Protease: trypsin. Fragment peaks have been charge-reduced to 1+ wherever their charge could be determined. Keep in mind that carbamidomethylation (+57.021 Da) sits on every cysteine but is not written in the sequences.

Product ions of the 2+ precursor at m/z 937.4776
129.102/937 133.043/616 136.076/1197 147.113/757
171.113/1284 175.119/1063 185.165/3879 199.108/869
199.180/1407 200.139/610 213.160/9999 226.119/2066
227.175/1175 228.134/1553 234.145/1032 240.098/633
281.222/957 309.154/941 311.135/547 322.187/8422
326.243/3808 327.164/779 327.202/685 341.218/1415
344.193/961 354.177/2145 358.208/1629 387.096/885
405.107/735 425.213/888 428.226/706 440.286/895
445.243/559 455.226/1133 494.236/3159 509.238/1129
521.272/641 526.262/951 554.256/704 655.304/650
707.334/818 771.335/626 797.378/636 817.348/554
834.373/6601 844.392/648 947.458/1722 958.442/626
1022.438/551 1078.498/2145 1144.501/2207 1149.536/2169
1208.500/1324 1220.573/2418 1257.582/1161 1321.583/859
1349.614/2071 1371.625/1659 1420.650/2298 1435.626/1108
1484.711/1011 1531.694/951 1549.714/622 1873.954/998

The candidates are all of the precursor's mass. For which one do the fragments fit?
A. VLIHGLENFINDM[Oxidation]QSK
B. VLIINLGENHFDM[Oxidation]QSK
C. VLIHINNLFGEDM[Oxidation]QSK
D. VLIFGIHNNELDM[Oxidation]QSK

B (VLIINLGENHFDM[Oxidation]QSK). b and y ions that find a matching peak: 5 for A, 10 for B, 5 for C and 5 for D.

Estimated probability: 99%
Peak labels:
129.102  y1-H2O
147.113  y1
185.165  a2
213.160  b2
234.145  y2
326.243  b3
341.218  int. IIN
344.193  y3-H2O
445.243  y4-CH4SO
509.238  y4
707.334  y6-CH4SO
771.335  y6
844.392  y7-CH4SO
958.442  y8-CH4SO
1022.438  y8
1144.501  y10-CH4SO
1208.500  y10
1257.582  y11-CH4SO
1321.583  y11
1371.625  y12-CH4SO
1435.626  y12
1484.711  y13-CH4SO
1531.694  y13-NH3
1873.954  p